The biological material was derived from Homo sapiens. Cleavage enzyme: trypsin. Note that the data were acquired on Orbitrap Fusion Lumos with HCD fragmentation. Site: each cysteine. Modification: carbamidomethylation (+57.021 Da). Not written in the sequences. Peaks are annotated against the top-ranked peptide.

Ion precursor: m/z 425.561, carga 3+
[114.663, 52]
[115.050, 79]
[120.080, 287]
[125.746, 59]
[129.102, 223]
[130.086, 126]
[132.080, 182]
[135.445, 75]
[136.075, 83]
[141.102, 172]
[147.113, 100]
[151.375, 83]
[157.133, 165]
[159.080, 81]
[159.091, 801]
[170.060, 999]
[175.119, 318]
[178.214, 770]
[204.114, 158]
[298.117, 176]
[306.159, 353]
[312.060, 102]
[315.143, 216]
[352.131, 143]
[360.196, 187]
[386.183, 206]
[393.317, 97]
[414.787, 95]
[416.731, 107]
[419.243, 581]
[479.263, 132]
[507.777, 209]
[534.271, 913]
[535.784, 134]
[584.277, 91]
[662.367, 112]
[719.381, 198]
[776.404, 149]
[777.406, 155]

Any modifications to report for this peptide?
Yes, the peptide bears a diglycine remnant of ubiquitin on K5.

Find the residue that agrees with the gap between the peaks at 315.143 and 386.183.
Difference 71.040, in line with alanine (A) (residue mass 71.037).

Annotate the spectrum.
175.119 -> y1 | 306.159 -> y2 | 419.243 -> y3 | 534.271 -> y4 | 776.404 -> y5 | 315.143 -> b2 | 386.183 -> b3 | 535.784 -> y8-18^2+ | 298.117 -> b2-17 | 159.091 -> immonium W

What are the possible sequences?
1) WQAIK(gg)DLMR [0.99]

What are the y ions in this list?
y1, y2, y3, y4 and y5.

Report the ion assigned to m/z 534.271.
The ion at m/z 534.271 is y4, corresponding to the last 4 residues (DLMR), charge 1+.